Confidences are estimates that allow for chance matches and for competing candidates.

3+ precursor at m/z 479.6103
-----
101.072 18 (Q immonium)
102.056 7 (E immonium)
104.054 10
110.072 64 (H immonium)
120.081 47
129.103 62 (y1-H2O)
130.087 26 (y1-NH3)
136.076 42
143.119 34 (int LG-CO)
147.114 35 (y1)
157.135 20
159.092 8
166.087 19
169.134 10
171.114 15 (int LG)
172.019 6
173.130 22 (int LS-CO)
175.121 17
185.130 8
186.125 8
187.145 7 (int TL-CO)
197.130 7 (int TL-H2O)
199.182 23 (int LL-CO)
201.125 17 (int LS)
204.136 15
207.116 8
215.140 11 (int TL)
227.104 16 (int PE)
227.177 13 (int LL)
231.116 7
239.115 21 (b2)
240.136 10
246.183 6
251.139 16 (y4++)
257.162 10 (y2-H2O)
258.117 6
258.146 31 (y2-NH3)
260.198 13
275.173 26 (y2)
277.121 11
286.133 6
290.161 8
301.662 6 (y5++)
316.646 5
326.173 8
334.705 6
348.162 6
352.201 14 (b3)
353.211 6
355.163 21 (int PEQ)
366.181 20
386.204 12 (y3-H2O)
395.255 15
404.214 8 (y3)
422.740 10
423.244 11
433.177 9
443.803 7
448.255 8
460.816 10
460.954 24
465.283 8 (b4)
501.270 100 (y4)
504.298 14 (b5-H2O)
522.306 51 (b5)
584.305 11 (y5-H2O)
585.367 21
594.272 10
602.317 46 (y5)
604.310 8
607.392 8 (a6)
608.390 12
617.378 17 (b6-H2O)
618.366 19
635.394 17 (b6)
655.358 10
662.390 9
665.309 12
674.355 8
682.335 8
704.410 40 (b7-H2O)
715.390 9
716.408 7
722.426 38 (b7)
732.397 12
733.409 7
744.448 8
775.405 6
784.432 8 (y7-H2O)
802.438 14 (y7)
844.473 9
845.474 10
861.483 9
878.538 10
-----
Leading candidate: HTLLGLSLTPEQK
How sure: 99%
Mods: none | Theoretical neutral mass: 1435.8035 Da | Precursor error: +3.9 ppm | Share of listed intensity explained: 59% | From protein: DNA-directed RNA polymerase, mitochondrial (RPO41, P13433) | Protein's organism: Saccharomyces cerevisiae

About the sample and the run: Sample: Saccharomyces cerevisiae. The peptides result from digestion with trypsin. Ions fragmented via HCD.